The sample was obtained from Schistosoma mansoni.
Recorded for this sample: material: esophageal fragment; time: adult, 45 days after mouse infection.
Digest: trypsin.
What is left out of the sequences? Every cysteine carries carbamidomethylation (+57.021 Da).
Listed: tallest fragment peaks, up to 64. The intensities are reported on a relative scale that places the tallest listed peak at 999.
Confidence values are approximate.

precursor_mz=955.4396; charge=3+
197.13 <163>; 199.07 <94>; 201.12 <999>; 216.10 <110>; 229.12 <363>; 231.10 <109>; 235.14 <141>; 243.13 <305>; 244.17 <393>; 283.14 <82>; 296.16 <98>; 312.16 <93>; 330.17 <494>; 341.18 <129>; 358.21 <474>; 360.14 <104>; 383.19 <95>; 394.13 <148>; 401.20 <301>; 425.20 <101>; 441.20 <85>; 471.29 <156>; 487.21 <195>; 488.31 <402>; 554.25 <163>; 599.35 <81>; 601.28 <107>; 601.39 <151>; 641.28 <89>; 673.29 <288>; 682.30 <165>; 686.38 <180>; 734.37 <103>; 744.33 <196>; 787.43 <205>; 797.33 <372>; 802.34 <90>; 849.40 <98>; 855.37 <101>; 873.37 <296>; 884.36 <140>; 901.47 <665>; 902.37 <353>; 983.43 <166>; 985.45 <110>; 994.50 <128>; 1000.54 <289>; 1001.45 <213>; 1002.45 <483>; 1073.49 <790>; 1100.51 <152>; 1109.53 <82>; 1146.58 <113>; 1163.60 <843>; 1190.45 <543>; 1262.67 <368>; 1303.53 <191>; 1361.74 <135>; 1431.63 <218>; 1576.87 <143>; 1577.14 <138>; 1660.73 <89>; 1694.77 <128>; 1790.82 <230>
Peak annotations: b2 201.12, y2-H2O 243.13, internal PPT 296.16, b3-H2O 312.16, b3 330.17, internal TEE 360.14, b4-H2O 383.19, internal DYD 394.13, b4 401.20, internal PPTE 425.20, y4 488.31, internal PPTEE 554.25, y5 601.39, y8 994.50, b9 1002.45, b10 1073.49, y9 1109.53, y14 1694.77
Candidate: TVEAWDGKDAPPTEEQ(+0.98)DYDDLKVEL (likely) / TVEAWDGKDAPPTEEQDYDDLKVEL picked at isotope +1 (long shot)
Protein: protein disulfide-isomerase (A0A3Q0KSZ2)
Position in protein: 393-417
Neutral mass: 2863.297 Da